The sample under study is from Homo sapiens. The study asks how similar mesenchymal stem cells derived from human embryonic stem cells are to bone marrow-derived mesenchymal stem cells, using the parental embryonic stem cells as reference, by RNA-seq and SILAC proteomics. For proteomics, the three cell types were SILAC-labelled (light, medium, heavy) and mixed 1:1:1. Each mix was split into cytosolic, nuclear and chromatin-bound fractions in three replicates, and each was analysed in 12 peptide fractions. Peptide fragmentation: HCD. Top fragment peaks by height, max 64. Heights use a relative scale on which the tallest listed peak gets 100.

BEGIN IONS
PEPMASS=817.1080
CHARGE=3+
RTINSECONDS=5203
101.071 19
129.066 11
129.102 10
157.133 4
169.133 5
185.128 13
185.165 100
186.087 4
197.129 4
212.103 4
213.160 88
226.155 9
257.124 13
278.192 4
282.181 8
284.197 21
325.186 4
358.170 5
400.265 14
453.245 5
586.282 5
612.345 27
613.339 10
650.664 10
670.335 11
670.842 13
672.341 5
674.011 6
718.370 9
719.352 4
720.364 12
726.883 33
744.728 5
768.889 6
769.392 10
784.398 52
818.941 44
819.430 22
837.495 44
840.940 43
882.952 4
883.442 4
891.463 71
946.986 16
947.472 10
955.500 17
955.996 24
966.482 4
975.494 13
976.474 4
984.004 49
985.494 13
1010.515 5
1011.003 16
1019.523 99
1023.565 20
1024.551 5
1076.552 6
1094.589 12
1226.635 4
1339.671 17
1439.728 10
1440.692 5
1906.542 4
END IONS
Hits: {"[Carbamyl]-RVLAGQTLDINMAGEPKPDRPK": 0.99}
Modifications: carbamylation on the N-terminus
Backbone bonds with an ion: 13 of 21
Protein's organism: Homo sapiens
Fragment matches: y3 = 400.265; y5 = 612.345; y7 = 837.495; y9 = 1023.565; y10 = 1094.589; y12 = 1339.671; y12²⁺ = 670.335; y13²⁺ = 726.883; y14²⁺ = 784.398; y15²⁺ = 840.940; y16²⁺ = 891.463; y17²⁺ = 955.500; y18²⁺ = 984.004; y19²⁺ = 1019.523; y1-H2O = 129.102; y2-H2O = 226.155; y13-NH3²⁺ = 718.370; y16-NH3²⁺ = 882.952; y17-NH3²⁺ = 946.986; y18-NH3²⁺ = 975.494; y19-H2O²⁺ = 1010.515; y19-NH3²⁺ = 1011.003; AG internal = 129.066; LA-CO internal = 157.133; LA internal = 185.128; VL-CO internal = 185.165; GQ internal = 186.087; VL internal = 213.160; AGQ internal = 257.124; VLA internal = 284.197; AGQT internal = 358.170; imm. Q = 101.071; y12²⁺ M+1 = 670.842; y17²⁺ M+1 = 955.996